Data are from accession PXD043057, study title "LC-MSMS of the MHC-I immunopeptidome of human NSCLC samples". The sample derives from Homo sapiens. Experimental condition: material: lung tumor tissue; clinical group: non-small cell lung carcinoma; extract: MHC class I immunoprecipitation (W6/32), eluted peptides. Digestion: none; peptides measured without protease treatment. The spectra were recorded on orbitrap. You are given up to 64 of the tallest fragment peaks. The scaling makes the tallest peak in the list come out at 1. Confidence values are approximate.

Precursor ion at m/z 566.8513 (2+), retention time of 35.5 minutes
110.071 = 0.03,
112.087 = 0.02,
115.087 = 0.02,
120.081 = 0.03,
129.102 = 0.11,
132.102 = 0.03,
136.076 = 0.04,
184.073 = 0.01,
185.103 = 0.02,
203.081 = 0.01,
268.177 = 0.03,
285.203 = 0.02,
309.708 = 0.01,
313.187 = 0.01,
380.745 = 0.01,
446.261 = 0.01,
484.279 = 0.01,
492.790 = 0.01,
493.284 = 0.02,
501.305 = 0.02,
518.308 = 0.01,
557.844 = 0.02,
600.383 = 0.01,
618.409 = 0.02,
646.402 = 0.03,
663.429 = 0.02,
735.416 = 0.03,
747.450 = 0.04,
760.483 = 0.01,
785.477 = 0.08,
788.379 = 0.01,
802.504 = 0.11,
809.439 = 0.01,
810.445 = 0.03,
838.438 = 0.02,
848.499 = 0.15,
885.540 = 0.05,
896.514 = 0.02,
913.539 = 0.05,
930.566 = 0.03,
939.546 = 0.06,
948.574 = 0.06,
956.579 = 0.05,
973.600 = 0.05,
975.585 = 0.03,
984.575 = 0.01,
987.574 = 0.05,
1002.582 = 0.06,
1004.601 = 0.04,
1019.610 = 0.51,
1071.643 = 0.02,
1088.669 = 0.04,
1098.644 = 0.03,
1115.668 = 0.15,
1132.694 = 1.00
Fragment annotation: 132.102 y1+ +L, 600.383 y5+, 747.450 y6+ +F, 848.499 y7+ +T, 1004.601 y8+ +R, 285.203 b2+ +KR, 646.402 b5+ +TFL, 802.504 b6+ +R, 930.566 b7+ +Q, 501.305 b8++ +A, 313.187 y3-H2O+, 987.574 y8-NH3+, 268.177 b2-NH3+, 785.477 b6-NH3+, 913.539 b7-NH3+, 984.575 b8-NH3+, 492.790 b8-NH3++, 618.409 a5+, 557.844 p-H2O++, 1132.694 p+, 518.308 internal RTFL, 112.087 immonium R-NH3, 120.081 immonium F
Proposed peptide: KRTFLRQAL (near certain)
Modified residues: none
Calculated mass: 1131.6877 Da
Error: +0.3 ppm
Explained intensity: 54%
Bond coverage: 8 of 8
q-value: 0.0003
Observed mass: 1131.688 Da